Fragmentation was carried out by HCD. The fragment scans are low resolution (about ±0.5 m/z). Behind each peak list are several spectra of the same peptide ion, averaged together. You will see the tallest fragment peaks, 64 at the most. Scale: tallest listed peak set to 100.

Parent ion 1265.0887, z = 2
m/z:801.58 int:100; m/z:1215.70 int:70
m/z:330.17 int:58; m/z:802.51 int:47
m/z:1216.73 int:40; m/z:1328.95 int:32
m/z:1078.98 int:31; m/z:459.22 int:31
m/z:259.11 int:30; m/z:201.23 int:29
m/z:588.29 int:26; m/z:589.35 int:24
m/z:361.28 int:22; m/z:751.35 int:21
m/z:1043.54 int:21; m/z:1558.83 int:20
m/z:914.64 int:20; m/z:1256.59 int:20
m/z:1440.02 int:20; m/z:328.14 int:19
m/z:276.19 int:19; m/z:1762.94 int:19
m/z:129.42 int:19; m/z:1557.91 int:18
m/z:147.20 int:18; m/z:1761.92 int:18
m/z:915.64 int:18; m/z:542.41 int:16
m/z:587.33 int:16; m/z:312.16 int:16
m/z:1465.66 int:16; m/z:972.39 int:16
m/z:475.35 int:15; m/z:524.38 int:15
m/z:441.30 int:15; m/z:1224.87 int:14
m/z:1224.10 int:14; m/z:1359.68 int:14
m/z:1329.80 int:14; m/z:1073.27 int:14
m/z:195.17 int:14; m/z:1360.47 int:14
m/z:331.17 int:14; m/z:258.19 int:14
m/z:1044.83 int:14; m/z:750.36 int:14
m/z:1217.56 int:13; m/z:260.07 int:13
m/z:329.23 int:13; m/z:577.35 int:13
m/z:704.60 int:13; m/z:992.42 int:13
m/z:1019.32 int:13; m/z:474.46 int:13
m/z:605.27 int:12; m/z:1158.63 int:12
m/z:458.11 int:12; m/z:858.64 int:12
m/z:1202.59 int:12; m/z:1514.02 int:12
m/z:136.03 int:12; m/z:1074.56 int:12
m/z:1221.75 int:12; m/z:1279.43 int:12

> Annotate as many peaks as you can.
[(801.58, "y_7"), (1215.70, "y_11"), (330.17, "b_3-NH3"), (802.51, "y_7 13C"), (1216.73, "y_11 13C"), (1328.95, "y_12"), (459.22, "b_4-NH3"), (259.11, "b_2-NH3"), (588.29, "b_5-NH3"), (361.28, "y_3"), (751.35, "b_6-NH3"), (1043.54, "y_9"), (1558.83, "y_14 13C"), (914.64, "y_8"), (276.19, "b_2"), (1762.94, "y_16 13C"), (1557.91, "y_14"), (147.20, "y_1"), (1761.92, "y_16"), (587.33, "b_5-H2O"), (972.39, "b_8"), (1329.80, "y_12 13C"), (258.19, "b_2-H2O"), (750.36, "b_6-H2O"), (577.35, "a_5"), (704.60, "y_6"), (474.46, "y_4"), (605.27, "b_5"), (1158.63, "y_10"), (136.03, "imm(Y)")]

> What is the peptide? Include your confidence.
QM(+15.99)AEEYGFTQIGDELPDDITLK
Match confidence: 0.99
Alternatives: none in contention

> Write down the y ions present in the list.
y1, y3, y4, y6, y7, y8, y9, y10, y11, y12, y14 and y16.